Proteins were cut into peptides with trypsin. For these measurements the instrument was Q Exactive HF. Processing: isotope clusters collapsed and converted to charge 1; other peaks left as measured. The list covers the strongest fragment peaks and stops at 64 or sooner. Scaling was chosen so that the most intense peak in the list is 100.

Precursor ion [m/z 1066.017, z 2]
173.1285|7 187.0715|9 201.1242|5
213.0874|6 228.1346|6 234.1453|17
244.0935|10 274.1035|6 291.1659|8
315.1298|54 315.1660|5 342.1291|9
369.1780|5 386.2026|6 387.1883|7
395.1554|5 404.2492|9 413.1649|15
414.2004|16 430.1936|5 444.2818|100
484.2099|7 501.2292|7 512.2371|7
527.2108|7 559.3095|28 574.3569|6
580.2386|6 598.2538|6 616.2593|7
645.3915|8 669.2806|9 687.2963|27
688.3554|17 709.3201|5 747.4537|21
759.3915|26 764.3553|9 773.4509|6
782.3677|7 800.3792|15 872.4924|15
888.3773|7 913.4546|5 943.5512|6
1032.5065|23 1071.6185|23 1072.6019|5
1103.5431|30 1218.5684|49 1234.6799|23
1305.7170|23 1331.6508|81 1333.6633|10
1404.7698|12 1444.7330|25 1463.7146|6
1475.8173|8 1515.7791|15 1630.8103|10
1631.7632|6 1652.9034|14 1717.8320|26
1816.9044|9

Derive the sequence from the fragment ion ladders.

Converting the precursor at m/z 1066.017 (2+) to neutral mass gives 2130.019 Da.

The y-ion series, read from the C-terminus, with a start of 19.018 (water plus a proton):
y2 234.1453: +215.1275 = perhaps K + S (order unknown)
y4 444.2818: +210.1365 = perhaps L/I + P (order unknown)
y5 559.3095: +115.0277 = D
y6 688.3554: +129.0459 = E
y7 759.3915: +71.0361 = A
y9 1032.5065: +273.1150 = perhaps C(+57.02) + L/I, or S + W (order unknown)
y10 1103.5431: +71.0366 = A
y11 1218.5684: +115.0253 = D
y12 1331.6508: +113.0824 = L/I
y13 1444.7330: +113.0822 = L/I
y14 1515.7791: +71.0461 = A
y15 1630.8103: +115.0312 = D
y16 1717.8320: +87.0217 = S
y17 1816.9044: +99.0724 = V
MH+ - last y ion: 314.12 = perhaps Q + W (order unknown)

b ions read from the N-terminal end; the starting point is a proton (1.007):
b 187.0715: +186.0642 = perhaps W, or A + D, or E + G (order unknown)
b 315.1298: +128.0583 = Q
b 414.2004: +99.0706 = V
b 501.2292: +87.0288 = S
b 616.2593: +115.0301 = D
b 687.2963: +71.0370 = A
b 800.3792: +113.0829 = L/I

From these steps alone: {186.0642}QVSDALLDA{273.1150}AED{210.1365}{215.1275}. L = Leu or Ile.

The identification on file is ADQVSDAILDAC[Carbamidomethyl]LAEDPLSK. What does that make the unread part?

Gap 186.0642 -> AD (186.064)
Gap 273.1150 -> C[Carbamidomethyl]L (273.115)
Gap 210.1365 -> PL (210.137)
Gap 215.1275 -> SK (215.127)
Whole peptide: calculated 2130.015 Da, measured 2130.019.

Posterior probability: 99%
Fragment ions: 234.1453 -> y2 | 444.2818 -> y4 | 559.3095 -> y5 | 688.3554 -> y6 | 759.3915 -> y7 | 1032.5065 -> y9 | 1103.5431 -> y10 | 1218.5684 -> y11 | 1331.6508 -> y12 | 1444.7330 -> y13 | 1515.7791 -> y14 | 1630.8103 -> y15 | 1717.8320 -> y16 | 1816.9044 -> y17 | 187.0715 -> b2 | 315.1298 -> b3 | 414.2004 -> b4 | 501.2292 -> b5 | 616.2593 -> b6 | 687.2963 -> b7 | 800.3792 -> b8 | 484.2099 -> b5-NH3 | 598.2538 -> b6-H2O | 669.2806 -> b7-H2O | 782.3677 -> b8-H2O | 386.2026 -> a4 | 173.1285 -> internal LS-CO | 201.1242 -> internal LS | 213.0874 -> internal DP | 228.1346 -> internal QV | 244.0935 -> internal DQ | 274.1035 -> internal SDA | 315.1660 -> internal QVS | 342.1291 -> internal EDP | 387.1883 -> internal SDAI | 413.1649 -> internal AEDP | 430.1936 -> internal DQVS